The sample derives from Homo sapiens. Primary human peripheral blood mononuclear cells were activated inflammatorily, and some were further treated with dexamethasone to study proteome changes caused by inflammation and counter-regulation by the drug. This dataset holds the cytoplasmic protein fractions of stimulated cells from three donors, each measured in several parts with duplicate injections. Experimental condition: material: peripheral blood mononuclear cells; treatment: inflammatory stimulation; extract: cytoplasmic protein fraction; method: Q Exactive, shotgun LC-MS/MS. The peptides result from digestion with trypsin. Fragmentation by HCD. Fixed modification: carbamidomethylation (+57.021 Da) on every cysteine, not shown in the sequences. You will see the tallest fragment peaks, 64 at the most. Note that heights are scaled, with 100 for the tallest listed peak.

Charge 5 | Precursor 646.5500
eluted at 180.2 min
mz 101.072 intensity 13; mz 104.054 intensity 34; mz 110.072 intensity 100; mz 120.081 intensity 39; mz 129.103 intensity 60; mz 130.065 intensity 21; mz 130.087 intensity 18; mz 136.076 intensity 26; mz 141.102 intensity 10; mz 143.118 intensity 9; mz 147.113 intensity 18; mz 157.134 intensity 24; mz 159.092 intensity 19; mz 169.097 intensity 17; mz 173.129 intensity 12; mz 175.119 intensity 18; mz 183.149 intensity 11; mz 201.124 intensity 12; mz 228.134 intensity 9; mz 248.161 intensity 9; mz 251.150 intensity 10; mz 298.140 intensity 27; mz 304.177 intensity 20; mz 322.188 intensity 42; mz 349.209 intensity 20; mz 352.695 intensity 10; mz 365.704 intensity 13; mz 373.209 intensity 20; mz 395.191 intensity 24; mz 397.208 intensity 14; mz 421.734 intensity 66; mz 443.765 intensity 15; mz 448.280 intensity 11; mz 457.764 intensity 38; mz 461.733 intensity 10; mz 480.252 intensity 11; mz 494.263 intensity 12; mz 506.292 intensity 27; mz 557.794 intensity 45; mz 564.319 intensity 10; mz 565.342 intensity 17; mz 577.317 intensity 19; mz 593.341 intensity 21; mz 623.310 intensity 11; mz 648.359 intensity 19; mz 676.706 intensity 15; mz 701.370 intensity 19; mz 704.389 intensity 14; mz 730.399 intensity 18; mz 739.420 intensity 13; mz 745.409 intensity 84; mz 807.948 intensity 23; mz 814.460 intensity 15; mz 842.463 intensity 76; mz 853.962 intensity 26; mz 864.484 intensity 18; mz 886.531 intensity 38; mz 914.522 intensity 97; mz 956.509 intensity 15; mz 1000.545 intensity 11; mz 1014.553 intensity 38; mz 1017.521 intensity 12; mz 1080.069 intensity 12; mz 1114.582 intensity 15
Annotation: y(1) +K at 147.113 | y(2) +T at 248.161 | y(3) +T at 349.209 | y(4) +V at 448.280 | y(5) +E at 577.317 | y(6) +A at 648.359 | y(7) +P at 745.409 | y(7)²⁺ at 373.209 | y(8) +P at 842.463 | y(8)²⁺ at 421.734 | y(9) +N at 956.509 | b(3) +ALH at 322.188 | b(6) +PRE at 704.389 | b(6)²⁺ at 352.695 | b(8) +PL at 914.522 | b(8)²⁺ at 457.764 | b(9)²⁺ +P at 506.292 | b(13)²⁺ at 739.420 | b(14)²⁺ +H at 807.948 | b(15)²⁺ +I at 864.484 | b(17)²⁺ +WN at 1014.553 | b(17)³⁺ at 676.706 | b(18)²⁺ +M at 1080.069 | y(1)-H2O at 129.103 | y(1)-NH3 at 130.087 | b(3)-H2O at 304.177 | a(2) at 157.134 | a(8) at 886.531 | internal PA-CO at 141.102 | internal PA at 169.097 | internal VT-CO at 173.129 | internal VT at 201.124 | internal LN at 228.134 | internal LH at 251.150 | internal PAE at 298.140 | internal PPAE at 395.191 | internal PAEV at 397.208 | internal PPAEV at 494.263 | internal PREPL at 593.341 | internal PPIQQH at 701.370 | Imm-Q at 101.072 | Imm-M at 104.054 | Imm-H at 110.072 | Imm-W at 159.092
Assignment: ALHPREPLPPIQQHIWNMLNPPAEVTTK with an M+1 precursor [90%]
Mods: none | Elemental formula: C147H231N41O39S | Calculated mass: 3226.7074 Da | Protein: X-ray repair cross-complementing protein 5 (XRCC5, P13010) | Position in protein: 498-525 | Organism: Homo sapiens | Measured neutral mass: 3227.714 Da (M+1 peak) | Residues the ladder does not order: A1-H3, P4-E6, P7-L8, P10-Q13, W16-N17